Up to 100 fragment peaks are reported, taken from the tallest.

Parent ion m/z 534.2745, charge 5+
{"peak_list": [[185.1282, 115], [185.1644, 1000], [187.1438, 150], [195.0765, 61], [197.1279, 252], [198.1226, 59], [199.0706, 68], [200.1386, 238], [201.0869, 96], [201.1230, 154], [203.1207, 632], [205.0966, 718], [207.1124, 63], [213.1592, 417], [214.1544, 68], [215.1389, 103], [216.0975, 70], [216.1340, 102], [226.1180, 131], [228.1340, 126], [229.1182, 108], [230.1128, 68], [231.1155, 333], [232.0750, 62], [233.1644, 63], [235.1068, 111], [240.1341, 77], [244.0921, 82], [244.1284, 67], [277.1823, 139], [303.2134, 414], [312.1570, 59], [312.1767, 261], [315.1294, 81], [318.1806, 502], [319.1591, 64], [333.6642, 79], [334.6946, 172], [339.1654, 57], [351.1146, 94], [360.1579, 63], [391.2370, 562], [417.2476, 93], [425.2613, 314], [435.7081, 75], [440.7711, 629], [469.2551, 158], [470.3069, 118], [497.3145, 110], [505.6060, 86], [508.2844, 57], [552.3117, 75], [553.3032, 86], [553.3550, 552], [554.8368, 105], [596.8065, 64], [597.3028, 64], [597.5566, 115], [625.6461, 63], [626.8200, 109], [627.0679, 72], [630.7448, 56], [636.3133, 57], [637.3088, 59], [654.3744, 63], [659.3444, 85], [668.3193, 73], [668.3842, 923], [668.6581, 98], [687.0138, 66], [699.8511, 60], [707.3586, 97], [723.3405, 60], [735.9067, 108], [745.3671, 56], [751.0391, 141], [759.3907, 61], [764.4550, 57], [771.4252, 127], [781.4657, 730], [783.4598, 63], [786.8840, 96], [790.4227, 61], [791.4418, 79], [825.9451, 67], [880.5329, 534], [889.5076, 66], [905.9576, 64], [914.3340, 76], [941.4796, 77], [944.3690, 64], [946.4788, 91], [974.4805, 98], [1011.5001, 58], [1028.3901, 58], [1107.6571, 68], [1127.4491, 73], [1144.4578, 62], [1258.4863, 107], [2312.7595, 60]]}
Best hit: GFLVMVEC(+119.00)KAYAENIVIDKLHR, probability 0.90
Chemical formula: C118H191N31O33S3 | Calculated monoisotopic mass: 2666.3383 Da | Precursor mass error: -0.8 ppm | Intensity explained: 67% | Bonds covered: 16 of 21 | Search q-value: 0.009 | Measured neutral mass: 2666.336 Da | Order not fixed by the main ion series: G1-F2, V6-E7, C8-K9, A12-E13, H21-R22
Assigned peaks: 185.1644 -> int LV-CO; 200.1386 -> int KA; 201.0869 -> int AE; 201.1230 -> int VE-CO; 203.1207 -> int VM-CO; 205.0966 -> b2; 207.1124 -> int AY-CO; 213.1592 -> int LV; 216.0975 -> int EN-CO; 216.1340 -> int DK-CO; 228.1340 -> int NI; 229.1182 -> int VE; 231.1155 -> int VM; 235.1068 -> int AY; 244.0921 -> int EN; 244.1284 -> int DK; 277.1823 -> y4^2; 312.1767 -> y2; 315.1294 -> int AEN; 318.1806 -> b3; 334.6946 -> y5^2; 351.1146 -> int C(+119.00)K; 360.1579 -> int MVE; 391.2370 -> y6^2; 417.2476 -> b4; 425.2613 -> y3; 440.7711 -> y7^2; 497.3145 -> y8^2; 553.3550 -> y4; 654.3744 -> y11^2; 668.3842 -> y5; 707.3586 -> y17^3; 735.9067 -> y12^2; 751.0391 -> y18^3; 771.4252 -> y13^2; 781.4657 -> y6; 880.5329 -> y7; 946.4788 -> y15^2; 1107.6571 -> y9

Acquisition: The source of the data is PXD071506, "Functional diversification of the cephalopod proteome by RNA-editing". Organisms in this study: Homo sapiens and Doryteuthis pealeii. The study examines how extensive ADAR-mediated RNA editing (protein recoding) in the squid Doryteuthis pealeii reshapes the proteome, covering protein abundance, stability, subcellular localization, post-translational modifications and enzyme activity. It uses multi-protease abundance proteomics, phosphoproteomics and solvent-shift assays, with follow-up functional work on edited variants of the E3 ligase MARCHF5. The proteins were cleaved with trypsin. Setup: Orbitrap Exploris 480, HCD.